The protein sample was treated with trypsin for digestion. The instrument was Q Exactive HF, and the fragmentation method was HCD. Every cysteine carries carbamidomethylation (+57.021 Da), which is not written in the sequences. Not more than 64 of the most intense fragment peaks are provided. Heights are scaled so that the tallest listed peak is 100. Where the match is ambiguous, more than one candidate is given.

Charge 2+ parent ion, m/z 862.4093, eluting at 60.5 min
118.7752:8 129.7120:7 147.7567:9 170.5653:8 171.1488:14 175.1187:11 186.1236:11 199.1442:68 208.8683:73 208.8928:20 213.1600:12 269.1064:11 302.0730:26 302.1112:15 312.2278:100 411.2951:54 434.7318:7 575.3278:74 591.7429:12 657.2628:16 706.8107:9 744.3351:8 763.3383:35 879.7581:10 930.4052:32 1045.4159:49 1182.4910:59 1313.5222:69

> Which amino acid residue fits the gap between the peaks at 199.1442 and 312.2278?
A difference of 113.0836 is observed; it matches leucine or isoleucine (L/I), residue mass 113.0841.

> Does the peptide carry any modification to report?
No, none to report.

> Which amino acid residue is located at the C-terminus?
Arginine, R.

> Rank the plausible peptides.
VVLVMHDGENEYYR
Assignment confidence: 99%
Not ruled out: nothing close

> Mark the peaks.
171.1488 a_2; 175.1187 y_1; 199.1442 b_2; 213.1600 internal-VL; 269.1064 internal-MH; 312.2278 b_3; 411.2951 b_4; 591.7429 y_9(2+); 657.2628 y_10(2+); 744.3351 y_5; 763.3383 y_12(2+); 930.4052 y_7; 1045.4159 y_8; 1182.4910 y_9; 1313.5222 y_10

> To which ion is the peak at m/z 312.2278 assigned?
What appears at m/z 312.2278 is b_3, namely the first 3 residues (VVL), charge 1+.